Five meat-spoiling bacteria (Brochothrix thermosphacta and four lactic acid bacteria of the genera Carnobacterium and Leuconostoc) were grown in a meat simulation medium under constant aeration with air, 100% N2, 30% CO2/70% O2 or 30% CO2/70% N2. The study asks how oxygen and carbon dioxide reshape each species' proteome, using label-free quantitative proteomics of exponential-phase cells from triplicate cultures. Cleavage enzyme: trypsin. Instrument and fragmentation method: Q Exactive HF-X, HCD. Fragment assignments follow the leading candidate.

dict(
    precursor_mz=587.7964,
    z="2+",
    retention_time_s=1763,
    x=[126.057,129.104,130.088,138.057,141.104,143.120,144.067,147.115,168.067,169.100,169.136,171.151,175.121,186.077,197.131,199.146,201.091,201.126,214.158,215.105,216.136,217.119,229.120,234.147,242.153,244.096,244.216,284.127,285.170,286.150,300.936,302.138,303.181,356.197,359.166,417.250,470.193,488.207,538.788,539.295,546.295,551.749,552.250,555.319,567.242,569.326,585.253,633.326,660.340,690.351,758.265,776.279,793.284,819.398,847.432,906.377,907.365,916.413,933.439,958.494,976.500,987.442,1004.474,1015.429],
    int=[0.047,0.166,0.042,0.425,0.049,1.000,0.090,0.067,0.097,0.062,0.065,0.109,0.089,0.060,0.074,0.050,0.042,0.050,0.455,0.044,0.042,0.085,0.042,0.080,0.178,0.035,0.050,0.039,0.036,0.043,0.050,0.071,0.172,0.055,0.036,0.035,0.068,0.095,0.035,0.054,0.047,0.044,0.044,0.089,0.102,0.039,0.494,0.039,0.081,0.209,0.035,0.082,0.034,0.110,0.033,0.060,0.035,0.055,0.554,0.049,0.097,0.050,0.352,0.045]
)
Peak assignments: y1 +R at 175.121, y3 +IE at 417.250, y4 +E at 546.295, y5 +S at 633.326, y6 +G at 690.351, y7 +E at 819.398, y8 +N at 933.439, y9 +A at 1004.474, b2 +(+57.02)-IA at 242.153, b3 +N at 356.197, y8-NH3 at 916.413, y9-NH3 at 987.442, a1 at 143.120, a2 at 214.158, internal-NE at 244.096
Proposed sequence: (+57.02)-IANEGSEIER, 80%; else something unlisted, 20%